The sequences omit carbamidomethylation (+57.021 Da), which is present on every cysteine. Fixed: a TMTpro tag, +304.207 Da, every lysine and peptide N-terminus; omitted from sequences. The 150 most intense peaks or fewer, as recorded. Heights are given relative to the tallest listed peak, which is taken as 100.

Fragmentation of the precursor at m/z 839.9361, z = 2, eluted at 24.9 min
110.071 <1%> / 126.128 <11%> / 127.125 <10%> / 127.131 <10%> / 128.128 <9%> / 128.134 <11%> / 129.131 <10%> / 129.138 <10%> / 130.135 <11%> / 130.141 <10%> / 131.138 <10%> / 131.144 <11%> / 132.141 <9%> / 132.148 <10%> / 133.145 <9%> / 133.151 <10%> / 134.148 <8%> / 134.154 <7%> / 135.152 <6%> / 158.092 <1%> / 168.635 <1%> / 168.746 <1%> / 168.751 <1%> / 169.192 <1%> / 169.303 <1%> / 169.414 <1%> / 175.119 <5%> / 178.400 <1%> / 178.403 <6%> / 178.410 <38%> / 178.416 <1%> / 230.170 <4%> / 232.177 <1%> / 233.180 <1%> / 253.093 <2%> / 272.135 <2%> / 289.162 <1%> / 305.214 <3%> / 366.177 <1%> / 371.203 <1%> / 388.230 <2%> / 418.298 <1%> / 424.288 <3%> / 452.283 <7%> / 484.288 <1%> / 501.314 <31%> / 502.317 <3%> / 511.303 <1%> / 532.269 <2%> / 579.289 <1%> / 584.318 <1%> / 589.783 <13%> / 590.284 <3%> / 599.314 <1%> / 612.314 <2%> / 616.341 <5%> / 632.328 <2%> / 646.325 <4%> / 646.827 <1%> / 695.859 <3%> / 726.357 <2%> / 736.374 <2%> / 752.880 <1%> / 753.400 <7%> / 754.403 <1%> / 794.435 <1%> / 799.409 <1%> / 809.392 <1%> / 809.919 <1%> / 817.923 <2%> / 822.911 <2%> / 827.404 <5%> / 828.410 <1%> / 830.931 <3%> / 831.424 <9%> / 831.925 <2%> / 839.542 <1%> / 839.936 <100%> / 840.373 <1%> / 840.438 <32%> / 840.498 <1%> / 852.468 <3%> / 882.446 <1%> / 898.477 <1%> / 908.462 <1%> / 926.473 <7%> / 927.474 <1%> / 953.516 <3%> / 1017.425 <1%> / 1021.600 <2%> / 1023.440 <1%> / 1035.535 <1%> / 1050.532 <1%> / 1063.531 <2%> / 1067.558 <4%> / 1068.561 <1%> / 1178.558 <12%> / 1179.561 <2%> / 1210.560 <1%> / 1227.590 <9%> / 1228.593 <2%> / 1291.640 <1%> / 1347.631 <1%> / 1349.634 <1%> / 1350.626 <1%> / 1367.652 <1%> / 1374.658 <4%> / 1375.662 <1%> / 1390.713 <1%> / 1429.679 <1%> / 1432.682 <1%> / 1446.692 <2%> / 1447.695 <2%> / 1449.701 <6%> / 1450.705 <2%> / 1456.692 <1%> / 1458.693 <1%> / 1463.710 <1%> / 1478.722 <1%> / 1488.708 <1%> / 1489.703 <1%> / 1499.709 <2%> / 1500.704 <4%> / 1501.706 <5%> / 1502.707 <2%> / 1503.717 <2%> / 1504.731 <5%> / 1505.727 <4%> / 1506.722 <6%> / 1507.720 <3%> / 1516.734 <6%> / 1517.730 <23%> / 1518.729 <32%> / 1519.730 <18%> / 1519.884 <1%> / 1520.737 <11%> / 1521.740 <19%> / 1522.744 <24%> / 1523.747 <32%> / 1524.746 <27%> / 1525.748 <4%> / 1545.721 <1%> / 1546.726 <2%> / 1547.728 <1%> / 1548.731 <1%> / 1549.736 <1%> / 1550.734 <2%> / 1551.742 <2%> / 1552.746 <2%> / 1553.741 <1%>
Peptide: FCNTVHDIVNR
ID confidence: very high
Other possibilities: nothing close
Calculated monoisotopic mass: 1677.8582 Da; Mass error: -0.3 ppm; Share of listed intensity explained: 59%; Bonds covered: 10 of 10; Protein match: Cleavage and polyadenylation specificity factor subunit 3 (CPSF3, Q9UKF6); Species: Homo sapiens; Neutral mass: 1677.858 Da; Order taken from the database: none
Marked peaks: imm(H) 110.071; reporter 126.128; reporter 127.125; reporter 127.131; reporter 128.128; reporter 128.134; reporter 129.131; reporter 129.138; reporter 130.135; reporter 130.141; reporter 131.138; reporter 131.144; reporter 132.141; reporter 132.148; reporter 133.145; reporter 133.151; reporter 134.148; reporter 134.154; reporter 135.152; y1-NH3+ 158.092; y1+ 175.119; y2-NH3+ 272.135; y2+ 289.162; whole tag 305.214; internal HDI 366.177; y3-NH3+ 371.203; y3+ 388.230; a1+ 424.288; b1+ 452.283; y4-NH3+ 484.288; y4+ 501.314; y4+ iso1 502.317; b6++ 532.269; a2+ 584.318; b7++ 589.783; b7++ iso1 590.284; y5-NH3+ 599.314; b2+ 612.314; y5+ 616.341; b8++ 646.325; b8++ iso1 646.827; b9++ 695.859; b3+ 726.357; y6-NH3+ 736.374; b10++ 752.880; y6+ 753.400; y6+ iso1 754.403; a4+ 799.409; b4-H2O+ 809.392; b4+ 827.404; b4+ iso1 828.410; precursor-H2O++ 830.931; precursor-NH3++ 831.424; precursor-NH3++ iso1 831.925; precursor++ 839.936; precursor++ iso1 840.438; y7+ 852.468; a5+ 898.477; b5-H2O+ 908.462; b5+ 926.473; b5+ iso1 927.474; y8+ 953.516; a6+ 1035.535; y9-NH3+ 1050.532; b6+ 1063.531; y9+ 1067.558; y9+ iso1 1068.561; b7+ 1178.558; b7+ iso1 1179.561; y10-NH3+ 1210.560; y10+ 1227.590; y10+ iso1 1228.593; b8+ 1291.640; b9+ 1390.713

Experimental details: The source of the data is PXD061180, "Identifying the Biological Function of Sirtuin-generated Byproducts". Organism of origin: Homo sapiens. Experimental condition: strain: HCT116; material: cell lysate; extract: soluble fraction after 48-58 °C heat gradient; multiplexed treatments: water control, O-acetyl-ADP-ribose, ADP-ribose, nicotinamide, NAD, AMP (1 mM each). Digestion of the proteins employed trypsin. MS/MS on Orbitrap Fusion Lumos, fragmentation by HCD.